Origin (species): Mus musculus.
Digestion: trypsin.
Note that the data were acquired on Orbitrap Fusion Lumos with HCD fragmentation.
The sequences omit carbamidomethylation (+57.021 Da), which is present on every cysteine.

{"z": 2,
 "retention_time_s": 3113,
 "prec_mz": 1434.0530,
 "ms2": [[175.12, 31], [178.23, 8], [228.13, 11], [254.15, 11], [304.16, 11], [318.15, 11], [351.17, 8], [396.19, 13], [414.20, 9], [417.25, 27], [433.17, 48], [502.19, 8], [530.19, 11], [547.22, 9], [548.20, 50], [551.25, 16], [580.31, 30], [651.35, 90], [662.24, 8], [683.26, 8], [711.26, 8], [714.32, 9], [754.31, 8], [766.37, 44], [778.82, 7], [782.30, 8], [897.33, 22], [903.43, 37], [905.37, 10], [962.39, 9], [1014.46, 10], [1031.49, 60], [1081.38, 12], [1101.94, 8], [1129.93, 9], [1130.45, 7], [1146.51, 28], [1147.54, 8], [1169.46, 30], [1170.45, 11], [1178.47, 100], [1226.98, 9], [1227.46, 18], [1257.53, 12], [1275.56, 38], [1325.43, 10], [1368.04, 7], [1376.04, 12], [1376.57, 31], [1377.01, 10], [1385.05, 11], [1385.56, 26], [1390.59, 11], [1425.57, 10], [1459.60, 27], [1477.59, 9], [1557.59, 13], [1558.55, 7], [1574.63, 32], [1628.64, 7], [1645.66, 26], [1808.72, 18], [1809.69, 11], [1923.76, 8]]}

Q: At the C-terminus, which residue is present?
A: R, that is, arginine.

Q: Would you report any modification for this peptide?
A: Yes, modified as follows: phosphorylation on S13.

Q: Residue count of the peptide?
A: Residue count: 24.

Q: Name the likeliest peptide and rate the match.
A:
  EGINPGYDDYADS[Phospho]DEDQHDAYLER | 99%

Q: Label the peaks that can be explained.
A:
175.12,y1
228.13,int. IN
304.16,y2
318.15,int. PGY
396.19,b4-18
414.20,b4
417.25,y3
433.17,int. PGYD
548.20,int. PGYDD
551.25,b6-17
580.31,y4
651.35,y5
711.26,int. PGYDDY
714.32,b7-17
766.37,y6
903.43,y7
962.39,y16-98(2+)
1014.46,y8-17
1031.49,y8
1129.93,y19-98(2+)
1146.51,y9
1178.47,b11-17
1227.46,y20(2+)
1275.56,y10
1385.05,precursor-98(2+)
1390.59,y11
1459.60,y12-98
1557.59,y12
1574.63,y13-98
1645.66,y14-98
1808.72,y15-98
1923.76,y16-98

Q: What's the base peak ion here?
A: Peak at m/z 1178.47, assigned b11-17: the first 11 residues (EGINPGYDDYA), charge 1+ after loss of ammonia.

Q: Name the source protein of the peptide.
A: FACT complex subunit SSRP1 (Ssrp1, Q08943), residues 432 to 455.